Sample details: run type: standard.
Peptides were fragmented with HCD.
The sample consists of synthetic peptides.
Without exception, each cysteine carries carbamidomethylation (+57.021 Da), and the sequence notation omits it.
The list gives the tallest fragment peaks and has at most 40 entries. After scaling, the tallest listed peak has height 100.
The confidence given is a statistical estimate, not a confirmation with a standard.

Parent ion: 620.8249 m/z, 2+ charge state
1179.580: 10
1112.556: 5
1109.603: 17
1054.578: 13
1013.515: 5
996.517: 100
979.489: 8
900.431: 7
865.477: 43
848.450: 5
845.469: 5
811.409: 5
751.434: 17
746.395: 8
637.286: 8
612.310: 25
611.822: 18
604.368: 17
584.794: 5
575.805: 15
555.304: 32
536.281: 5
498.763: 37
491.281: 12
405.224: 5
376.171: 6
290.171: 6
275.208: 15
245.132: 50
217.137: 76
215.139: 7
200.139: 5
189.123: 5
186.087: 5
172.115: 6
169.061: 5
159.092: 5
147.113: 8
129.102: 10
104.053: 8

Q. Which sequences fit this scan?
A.
* MLMNFLSEKK, high, 99%

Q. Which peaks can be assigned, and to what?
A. 104.053 -> imm M, 129.102 -> y(1)-H2O, 147.113 -> y(1), 217.137 -> a(2), 245.132 -> b(2), 275.208 -> y(2), 376.171 -> b(3), 491.281 -> y(4), 498.763 -> y(8)^2, 555.304 -> y(9)^2, 604.368 -> y(5), 611.822 -> p-H2O^2, 612.310 -> p-NH3^2, 637.286 -> b(5), 751.434 -> y(6), 848.450 -> y(7)-NH3, 865.477 -> y(7), 979.489 -> y(8)-NH3, 996.517 -> y(8), 1109.603 -> y(9)

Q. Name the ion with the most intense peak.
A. The ion at m/z 996.517 is y(8), corresponding to the last 8 residues (MNFLSEKK), charge 1+.